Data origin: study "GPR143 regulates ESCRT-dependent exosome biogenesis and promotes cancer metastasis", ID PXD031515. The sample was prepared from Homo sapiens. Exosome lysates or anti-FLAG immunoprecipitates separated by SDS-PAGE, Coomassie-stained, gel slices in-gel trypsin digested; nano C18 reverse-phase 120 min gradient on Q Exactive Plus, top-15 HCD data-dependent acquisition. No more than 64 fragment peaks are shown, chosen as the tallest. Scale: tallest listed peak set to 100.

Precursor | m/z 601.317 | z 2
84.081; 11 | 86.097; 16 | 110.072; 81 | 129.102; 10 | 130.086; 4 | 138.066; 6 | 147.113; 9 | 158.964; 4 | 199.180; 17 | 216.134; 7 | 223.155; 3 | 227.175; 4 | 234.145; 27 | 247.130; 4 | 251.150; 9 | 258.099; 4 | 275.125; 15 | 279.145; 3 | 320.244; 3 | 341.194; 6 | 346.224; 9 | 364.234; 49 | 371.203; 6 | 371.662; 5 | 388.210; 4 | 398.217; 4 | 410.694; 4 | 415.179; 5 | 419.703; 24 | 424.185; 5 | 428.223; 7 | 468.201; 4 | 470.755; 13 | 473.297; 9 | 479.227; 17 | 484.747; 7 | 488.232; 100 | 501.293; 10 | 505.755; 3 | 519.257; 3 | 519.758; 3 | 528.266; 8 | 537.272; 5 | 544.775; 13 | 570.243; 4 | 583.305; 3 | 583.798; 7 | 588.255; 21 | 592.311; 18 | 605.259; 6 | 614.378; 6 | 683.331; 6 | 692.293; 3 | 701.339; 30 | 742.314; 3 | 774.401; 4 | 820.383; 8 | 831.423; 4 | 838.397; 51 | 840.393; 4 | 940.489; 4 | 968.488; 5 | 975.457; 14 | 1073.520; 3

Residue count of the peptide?
Number of residues: 10.

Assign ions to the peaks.
84.081 → immonium K-NH3
86.097 → immonium L/I
110.072 → immonium H
129.102 → y1-H2O
130.086 → y1-NH3
147.113 → y1
199.180 → a2
216.134 → y2-H2O
223.155 → internal LH-CO
227.175 → b2
234.145 → y2
247.130 → internal HH-CO
251.150 → internal LH
275.125 → internal HH
346.224 → b3-H2O
364.234 → b3
371.203 → y3
388.210 → internal LHH
410.694 → y7-H2O^2
419.703 → y7^2
428.223 → y4
468.201 → internal HLC(+57.02)G
473.297 → a4
479.227 → y8-H2O^2
484.747 → b8^2
488.232 → y8^2
501.293 → b4
519.257 → b9-H2O^2
519.758 → b9-H2O^2 isotope
528.266 → b9^2
544.775 → y9^2
570.243 → y5-H2O
588.255 → y5
592.311 → precursor-H2O^2
614.378 → b5
683.331 → y6-H2O
701.339 → y6
774.401 → b6
820.383 → y7-H2O
831.423 → b7
838.397 → y7
940.489 → a8
968.488 → b8
975.457 → y8

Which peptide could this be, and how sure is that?
LLHHLC(+57.02)GHSK
Assignment confidence: 0.99

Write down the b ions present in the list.
b2, b3, b4, b5, b6, b7, b8 and b9.